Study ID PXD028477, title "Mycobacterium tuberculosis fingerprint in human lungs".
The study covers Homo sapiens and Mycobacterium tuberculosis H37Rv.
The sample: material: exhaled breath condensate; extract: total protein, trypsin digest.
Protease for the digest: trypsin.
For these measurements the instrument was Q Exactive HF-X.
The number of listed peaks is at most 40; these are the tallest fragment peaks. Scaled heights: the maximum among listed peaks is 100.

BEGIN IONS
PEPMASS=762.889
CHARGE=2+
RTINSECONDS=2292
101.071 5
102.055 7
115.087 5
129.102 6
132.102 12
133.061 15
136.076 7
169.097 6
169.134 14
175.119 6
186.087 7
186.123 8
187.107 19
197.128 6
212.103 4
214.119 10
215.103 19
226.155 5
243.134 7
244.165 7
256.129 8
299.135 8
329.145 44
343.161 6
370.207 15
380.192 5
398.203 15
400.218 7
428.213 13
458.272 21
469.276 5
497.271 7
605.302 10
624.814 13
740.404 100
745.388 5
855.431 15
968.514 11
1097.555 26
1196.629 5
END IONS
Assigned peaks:
y1 175.119
y4 458.272
y7 740.404
y8 855.431
y9 968.514
y10 1097.555
y11 1196.629
b2 215.103
b3 329.145
b4 428.213
a2 187.107
a4 400.218
internal-PV-CO 169.134
internal-GQ 186.087
internal-VN-CO 186.123
internal-PV 197.128
internal-VN 214.119
internal-EL 243.134
internal-NVE 343.161
internal-PGQP 380.192
imm. Q 101.071
imm. E 102.055
Likeliest peptide: DVNVELDPGQPVSR, probability 99%
Formula: C64H105N19O24
Calculated monoisotopic mass: 1523.7580 Da
Share of listed intensity explained: 70%
Backbone bonds with an ion: 8 of 13
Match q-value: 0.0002
Protein match: Heat shock protein Hsp (Heat-stress-induced ribosome-binding protein A) (hsp, O53673)
Taxon: Mycobacterium tuberculosis
Measured neutral mass: 1523.763 Da